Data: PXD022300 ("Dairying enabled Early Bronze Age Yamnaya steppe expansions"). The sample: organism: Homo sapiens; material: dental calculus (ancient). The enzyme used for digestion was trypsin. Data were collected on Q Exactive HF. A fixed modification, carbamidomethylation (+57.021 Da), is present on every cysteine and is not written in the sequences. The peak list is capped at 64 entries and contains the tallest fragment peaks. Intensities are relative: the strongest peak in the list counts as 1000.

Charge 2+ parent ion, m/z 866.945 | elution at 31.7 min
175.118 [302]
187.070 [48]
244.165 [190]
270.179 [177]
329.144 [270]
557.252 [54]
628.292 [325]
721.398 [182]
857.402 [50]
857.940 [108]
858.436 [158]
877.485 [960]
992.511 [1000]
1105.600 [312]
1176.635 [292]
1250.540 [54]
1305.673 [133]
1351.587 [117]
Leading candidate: AAGEVEAIDGVTGRYPK
Estimated confidence: 99%
Mods: none
Explained intensity: 85%
Bond coverage: 8 of 16
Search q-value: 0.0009
Order taken from the database: A1-E4, G10-V11, T12-Y15, P16-K17
Peaks accounted for:
175.118 [302] [none]
187.070 [48] [internal-GE]
244.165 [190] [y2]
270.179 [177] [none]
329.144 [270] [b4]
557.252 [54] [b6]
628.292 [325] [b7]
721.398 [182] [y6]
857.402 [50] [none]
857.940 [108] [prec-H2O++]
858.436 [158] [prec-NH3++]
877.485 [960] [y8]
992.511 [1000] [y9]
1105.600 [312] [y10]
1176.635 [292] [y11]
1250.540 [54] [none]
1305.673 [133] [y12]
1351.587 [117] [none]